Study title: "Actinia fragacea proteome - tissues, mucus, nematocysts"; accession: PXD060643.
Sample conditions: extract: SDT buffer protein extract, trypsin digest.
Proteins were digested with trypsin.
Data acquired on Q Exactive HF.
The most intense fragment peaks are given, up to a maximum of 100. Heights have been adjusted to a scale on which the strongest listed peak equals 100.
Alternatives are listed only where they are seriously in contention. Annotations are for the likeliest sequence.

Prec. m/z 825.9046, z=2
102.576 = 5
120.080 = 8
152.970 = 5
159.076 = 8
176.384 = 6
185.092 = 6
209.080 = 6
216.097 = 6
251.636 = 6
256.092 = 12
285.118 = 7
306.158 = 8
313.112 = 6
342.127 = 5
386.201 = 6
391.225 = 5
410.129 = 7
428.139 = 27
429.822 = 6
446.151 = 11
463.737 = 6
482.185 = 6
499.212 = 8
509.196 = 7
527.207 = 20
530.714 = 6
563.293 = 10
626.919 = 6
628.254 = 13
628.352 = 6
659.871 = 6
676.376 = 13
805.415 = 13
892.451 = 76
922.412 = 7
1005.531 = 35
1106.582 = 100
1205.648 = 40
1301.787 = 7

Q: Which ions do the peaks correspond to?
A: 306.158 y2+ +MR, 563.293 y5+ +GTV, 676.376 y6+ +L, 805.415 y7+ +E, 892.451 y8+ +S, 1005.531 y9+ +I, 1106.582 y10+ +T, 1205.648 y11+ +V, 446.151 b5+, 428.139 b5-H2O+, 527.207 b6-H2O+, 628.254 b7-H2O+, 159.076 int GT

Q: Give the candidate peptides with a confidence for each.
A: DGDGTVTISELGTVMR
Certainty: 99%

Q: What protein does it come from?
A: Calmodulin-like (LOC116305663, A0A6P8IVY9, Actinia tenebrosa), residues 23 to 38.